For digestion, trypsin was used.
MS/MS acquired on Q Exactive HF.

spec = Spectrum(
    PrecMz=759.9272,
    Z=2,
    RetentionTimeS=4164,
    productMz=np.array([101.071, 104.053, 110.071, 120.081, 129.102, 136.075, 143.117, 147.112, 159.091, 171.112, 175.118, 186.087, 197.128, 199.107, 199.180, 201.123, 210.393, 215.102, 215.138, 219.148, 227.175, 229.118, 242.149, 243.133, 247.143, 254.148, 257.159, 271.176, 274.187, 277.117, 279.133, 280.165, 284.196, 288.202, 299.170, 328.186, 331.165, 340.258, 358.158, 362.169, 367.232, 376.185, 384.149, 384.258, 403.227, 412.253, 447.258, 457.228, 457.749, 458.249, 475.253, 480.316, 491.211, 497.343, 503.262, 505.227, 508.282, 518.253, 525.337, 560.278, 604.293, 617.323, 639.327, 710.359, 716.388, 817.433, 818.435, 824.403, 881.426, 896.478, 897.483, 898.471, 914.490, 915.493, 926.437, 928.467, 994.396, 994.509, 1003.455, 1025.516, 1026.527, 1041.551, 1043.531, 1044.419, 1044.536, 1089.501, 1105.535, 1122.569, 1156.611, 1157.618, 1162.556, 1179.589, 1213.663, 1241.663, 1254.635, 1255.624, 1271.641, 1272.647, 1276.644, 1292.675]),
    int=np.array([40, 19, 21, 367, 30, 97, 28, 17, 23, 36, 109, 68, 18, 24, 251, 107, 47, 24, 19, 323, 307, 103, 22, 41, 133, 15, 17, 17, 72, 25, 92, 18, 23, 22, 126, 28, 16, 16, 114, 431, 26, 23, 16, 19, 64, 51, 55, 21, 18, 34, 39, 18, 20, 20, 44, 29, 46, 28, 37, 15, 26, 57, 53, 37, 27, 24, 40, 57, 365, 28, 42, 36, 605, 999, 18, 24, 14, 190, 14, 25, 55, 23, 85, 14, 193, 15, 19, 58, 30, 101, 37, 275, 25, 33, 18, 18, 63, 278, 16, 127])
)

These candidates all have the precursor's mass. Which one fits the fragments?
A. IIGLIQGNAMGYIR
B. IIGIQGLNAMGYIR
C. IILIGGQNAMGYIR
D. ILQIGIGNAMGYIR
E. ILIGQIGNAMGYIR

E, sequence ILIGQIGNAMGYIR. b and y ions matched: 11 for A, 12 for B, 10 for C, 11 for D and 14 for E.

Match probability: 99%
Assigned peaks: y8 881.426 | b2 227.175 | y11 1179.589 | a2 199.180 | y9 994.509 | y12 1292.675 | internal IGQ 299.170 | y1 175.118 | immonium Y 136.075 | y10 1122.569 | y7 824.403 | y5 639.327 | internal LIGQ 412.253 | y4 508.282 | immonium Q 101.071 | y6 710.359 | y11-NH3 1162.556 | b5 525.337 | internal LIG 284.196 | y2 288.202 | a5 497.343 | immonium M 104.053 | y10-NH3 1105.535 | y2-NH3 271.176 | b3 340.258